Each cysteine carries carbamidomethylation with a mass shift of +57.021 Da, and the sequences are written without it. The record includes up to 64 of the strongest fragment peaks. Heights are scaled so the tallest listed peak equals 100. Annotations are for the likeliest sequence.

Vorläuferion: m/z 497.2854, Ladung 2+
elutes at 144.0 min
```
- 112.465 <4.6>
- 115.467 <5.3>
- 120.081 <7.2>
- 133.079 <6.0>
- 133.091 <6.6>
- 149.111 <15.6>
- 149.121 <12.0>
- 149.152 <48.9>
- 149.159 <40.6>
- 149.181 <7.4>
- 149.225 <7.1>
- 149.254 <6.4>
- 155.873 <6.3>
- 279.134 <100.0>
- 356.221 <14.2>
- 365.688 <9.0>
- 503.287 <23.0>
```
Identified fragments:
279.134,y2+ +PY
503.287,b4+
356.221,internal-LEL
120.081,Imm-F
Likeliest peptide: FLELLVPY (55%); else another sequence or form (45%)

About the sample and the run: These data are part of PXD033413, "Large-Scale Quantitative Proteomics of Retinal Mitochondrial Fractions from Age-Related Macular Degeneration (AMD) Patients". Organism: Homo sapiens. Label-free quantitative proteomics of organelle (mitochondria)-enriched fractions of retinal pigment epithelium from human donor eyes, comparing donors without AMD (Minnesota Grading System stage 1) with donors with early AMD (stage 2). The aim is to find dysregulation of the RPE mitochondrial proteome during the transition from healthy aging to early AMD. The protease used was trypsin. Acquisition was done on Orbitrap Fusion Lumos.